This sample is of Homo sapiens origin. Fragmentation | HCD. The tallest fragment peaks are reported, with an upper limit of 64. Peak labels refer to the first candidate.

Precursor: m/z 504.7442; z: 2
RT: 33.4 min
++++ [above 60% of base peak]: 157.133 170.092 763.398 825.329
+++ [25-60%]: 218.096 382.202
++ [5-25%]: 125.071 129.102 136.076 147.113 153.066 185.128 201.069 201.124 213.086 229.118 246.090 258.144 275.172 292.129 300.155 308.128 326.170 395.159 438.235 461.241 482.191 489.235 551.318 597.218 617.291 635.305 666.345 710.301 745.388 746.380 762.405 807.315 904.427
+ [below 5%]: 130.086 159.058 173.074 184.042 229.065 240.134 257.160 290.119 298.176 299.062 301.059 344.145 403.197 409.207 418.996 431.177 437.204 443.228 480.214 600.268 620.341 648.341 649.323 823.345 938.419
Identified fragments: [(147.113, "y1 +K"), (275.172, "y2 +Q"), (438.235, "y3 +Y"), (551.318, "y4 +L"), (666.345, "y5 +N(+0.98)"), (763.398, "y6 +P"), (382.202, "y6²⁺"), (246.090, "b2 +NM"), (129.102, "y1-H2O"), (130.086, "y1-NH3"), (257.160, "y2-H2O"), (258.144, "y2-NH3"), (649.323, "y5-NH3"), (229.065, "b2-NH3"), (218.096, "a2"), (326.170, "PN(+0.98)L internal"), (489.235, "PN(+0.98)LY internal"), (617.291, "PN(+0.98)LYQ internal"), (136.076, "immonium Y")]
Match: NMPN(+0.98)LYQK (secure, 99%)
Mods: deamidation on N4; Calculated mass: 1007.4746 Da; Error: -0.8 ppm; Bonds covered: 6 of 7; From protein: Stress-induced-phosphoprotein 1 (STIP1, P31948); Position in protein: 129-136; Organism: Homo sapiens; Neutral mass: 1007.474 Da